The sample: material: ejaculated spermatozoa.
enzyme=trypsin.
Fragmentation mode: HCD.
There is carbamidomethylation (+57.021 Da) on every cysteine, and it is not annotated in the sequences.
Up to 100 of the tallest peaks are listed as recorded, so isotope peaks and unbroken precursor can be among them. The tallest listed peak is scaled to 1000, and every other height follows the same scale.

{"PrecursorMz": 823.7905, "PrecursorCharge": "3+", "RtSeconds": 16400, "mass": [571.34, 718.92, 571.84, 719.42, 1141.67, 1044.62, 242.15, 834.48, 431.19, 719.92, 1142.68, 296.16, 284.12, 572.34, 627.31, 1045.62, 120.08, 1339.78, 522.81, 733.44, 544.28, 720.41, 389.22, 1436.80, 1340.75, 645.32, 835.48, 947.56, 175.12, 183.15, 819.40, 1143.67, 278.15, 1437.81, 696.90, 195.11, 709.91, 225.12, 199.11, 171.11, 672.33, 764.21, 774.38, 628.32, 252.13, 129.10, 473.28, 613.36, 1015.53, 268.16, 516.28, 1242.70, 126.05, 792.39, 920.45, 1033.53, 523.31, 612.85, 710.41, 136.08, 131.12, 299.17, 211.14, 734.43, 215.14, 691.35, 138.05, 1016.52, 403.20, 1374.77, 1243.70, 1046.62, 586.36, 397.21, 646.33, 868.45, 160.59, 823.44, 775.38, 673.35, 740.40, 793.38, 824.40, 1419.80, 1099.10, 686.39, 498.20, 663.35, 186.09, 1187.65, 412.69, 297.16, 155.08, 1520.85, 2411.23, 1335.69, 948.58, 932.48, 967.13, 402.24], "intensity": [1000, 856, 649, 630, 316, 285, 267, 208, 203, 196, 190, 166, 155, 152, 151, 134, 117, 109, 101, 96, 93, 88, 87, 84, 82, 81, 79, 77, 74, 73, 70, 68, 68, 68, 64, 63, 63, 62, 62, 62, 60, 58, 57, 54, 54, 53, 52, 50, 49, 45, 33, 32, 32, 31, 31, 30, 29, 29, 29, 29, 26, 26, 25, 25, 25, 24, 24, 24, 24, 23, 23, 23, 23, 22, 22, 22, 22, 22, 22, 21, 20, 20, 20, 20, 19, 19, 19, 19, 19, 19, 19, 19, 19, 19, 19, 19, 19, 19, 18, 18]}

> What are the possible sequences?
IQFPGEFLTPPTPPITFLANIR (99%)

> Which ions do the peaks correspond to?
Imm-F (120.08); internal PG (155.08); internal TP-CO (171.11); y1 (175.12); internal PI-CO (183.15); internal AN (186.09); internal PP (195.11); internal TP (199.11); internal PI (211.14); internal LT (215.14); b2-NH3 (225.12); b2 (242.15); internal TPP-H2O (278.15); internal PGE (284.12); internal TPP (296.16); internal TPP iso1 (297.16); internal LAN (299.17); b3 (389.22); y3 (402.24); internal FPGE (431.19); y4 (473.28); y9++ (522.81); y9++ iso1 (523.31); internal PGEFL (544.28); y10++ (571.34); y10++ iso1 (571.84); internal PITFL (572.34); y5 (586.36); y11-H2O++ (612.85); internal PGEFLT (645.32); b6 (672.33); y13-H2O++ (709.91); y13-H2O++ iso1 (710.41); y13++ (718.92); y13++ iso1 (719.42); y13++ iso2 (719.92); y13++ iso3 (720.41); y6 (733.44); b7 (819.40); y7 (834.48); y7 iso1 (835.48); b8 (932.48); y8 (947.56); b9-H2O (1015.53); b9 (1033.53); y9 (1044.62); y9 iso1 (1045.62); y9 iso2 (1046.62); y10 (1141.67); y10 iso1 (1142.68); y11 (1242.70); y11 iso1 (1243.70); y12 (1339.78); y13-NH3 (1419.80); y14-NH3 (1520.85)

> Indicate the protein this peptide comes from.
Cilia- and flagella-associated protein 276 (CFAP276, Q5T5A4), residues 108 to 129.

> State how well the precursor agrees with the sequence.
Taking 823.7895 as the calculated m/z, the error equals +1.2 ppm.

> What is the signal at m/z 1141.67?
Peak at m/z 1141.67, assigned y10: the last 10 residues (PPITFLANIR), charge 1+.

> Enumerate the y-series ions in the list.
y1, y3, y4, y5, y6, y7, y8, y9, y10, y11, y12 and y13.